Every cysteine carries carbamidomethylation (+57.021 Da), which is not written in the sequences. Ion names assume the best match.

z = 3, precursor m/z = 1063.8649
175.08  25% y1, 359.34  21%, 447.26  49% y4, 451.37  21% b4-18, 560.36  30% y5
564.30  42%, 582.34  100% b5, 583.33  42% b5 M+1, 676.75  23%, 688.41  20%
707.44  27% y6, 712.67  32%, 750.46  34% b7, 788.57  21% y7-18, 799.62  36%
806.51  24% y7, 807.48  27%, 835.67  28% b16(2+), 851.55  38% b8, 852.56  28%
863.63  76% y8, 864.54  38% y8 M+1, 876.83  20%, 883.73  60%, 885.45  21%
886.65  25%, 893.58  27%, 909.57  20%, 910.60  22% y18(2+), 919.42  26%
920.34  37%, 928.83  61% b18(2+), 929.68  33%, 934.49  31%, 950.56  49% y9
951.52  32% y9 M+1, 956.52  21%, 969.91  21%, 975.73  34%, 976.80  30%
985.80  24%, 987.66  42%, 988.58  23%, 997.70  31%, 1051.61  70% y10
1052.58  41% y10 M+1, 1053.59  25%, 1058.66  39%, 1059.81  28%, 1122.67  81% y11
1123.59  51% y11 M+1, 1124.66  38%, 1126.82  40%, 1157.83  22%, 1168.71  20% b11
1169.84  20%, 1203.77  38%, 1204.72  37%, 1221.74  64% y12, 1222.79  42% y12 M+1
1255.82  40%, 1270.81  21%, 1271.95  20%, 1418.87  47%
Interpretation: HETTLPATGPYTTADLDALVATSGVM(ox)IGTNR
Confidence in the match: 99%
Calculated monoisotopic mass: 3188.5660 Da | Error: +2.2 ppm | Bonds covered: 17 of 30 | Protein match: Uncharacterized protein (TGME49_274120, S8GJQ7) | Residues: 296-326 | Neutral mass: 3188.573 Da

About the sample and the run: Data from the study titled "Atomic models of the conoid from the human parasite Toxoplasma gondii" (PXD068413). Sample origin: Toxoplasma gondii. Cleavage enzyme: trypsin. Data acquired on Orbitrap Eclipse. Fragment tolerance: 0.5 m/z.